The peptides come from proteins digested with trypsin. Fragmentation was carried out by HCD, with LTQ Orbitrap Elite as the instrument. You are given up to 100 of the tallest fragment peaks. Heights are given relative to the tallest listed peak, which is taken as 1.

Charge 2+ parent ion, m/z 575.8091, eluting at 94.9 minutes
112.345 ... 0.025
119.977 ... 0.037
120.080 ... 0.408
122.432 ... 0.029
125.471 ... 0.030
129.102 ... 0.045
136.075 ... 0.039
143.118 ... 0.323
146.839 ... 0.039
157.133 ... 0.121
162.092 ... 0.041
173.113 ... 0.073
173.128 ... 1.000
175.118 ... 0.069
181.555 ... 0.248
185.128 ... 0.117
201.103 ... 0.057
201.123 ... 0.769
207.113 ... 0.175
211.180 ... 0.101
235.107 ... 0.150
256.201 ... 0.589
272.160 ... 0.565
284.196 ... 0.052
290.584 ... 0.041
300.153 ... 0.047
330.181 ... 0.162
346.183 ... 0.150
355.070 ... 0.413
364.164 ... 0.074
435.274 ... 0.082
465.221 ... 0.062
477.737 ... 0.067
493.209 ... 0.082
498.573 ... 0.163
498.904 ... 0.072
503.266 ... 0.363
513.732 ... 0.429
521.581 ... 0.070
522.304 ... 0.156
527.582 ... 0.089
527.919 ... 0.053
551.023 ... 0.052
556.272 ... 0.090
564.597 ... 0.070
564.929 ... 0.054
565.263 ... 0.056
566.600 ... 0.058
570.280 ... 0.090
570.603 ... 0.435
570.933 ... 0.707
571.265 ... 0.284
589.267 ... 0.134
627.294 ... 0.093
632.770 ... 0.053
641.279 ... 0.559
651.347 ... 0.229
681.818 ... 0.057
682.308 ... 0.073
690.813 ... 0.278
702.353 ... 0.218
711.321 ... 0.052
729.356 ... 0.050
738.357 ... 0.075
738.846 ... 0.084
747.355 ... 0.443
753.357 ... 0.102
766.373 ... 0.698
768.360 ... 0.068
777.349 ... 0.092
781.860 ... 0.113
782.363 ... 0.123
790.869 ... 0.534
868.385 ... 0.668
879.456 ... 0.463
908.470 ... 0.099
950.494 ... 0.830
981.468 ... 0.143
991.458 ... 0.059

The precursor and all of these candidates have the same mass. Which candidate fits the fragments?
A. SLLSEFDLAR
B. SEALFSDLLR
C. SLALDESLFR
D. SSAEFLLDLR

SLALDESLFR, candidate C.

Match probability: 99%
Ions assigned:
173.128 → a2
950.494 → y8
201.123 → b2
766.373 → y6
272.160 → b3
879.456 → y7
120.080 → Imm-F
651.347 → y5
522.304 → y4
435.274 → y3
175.118 → y1
300.153 → ALD internal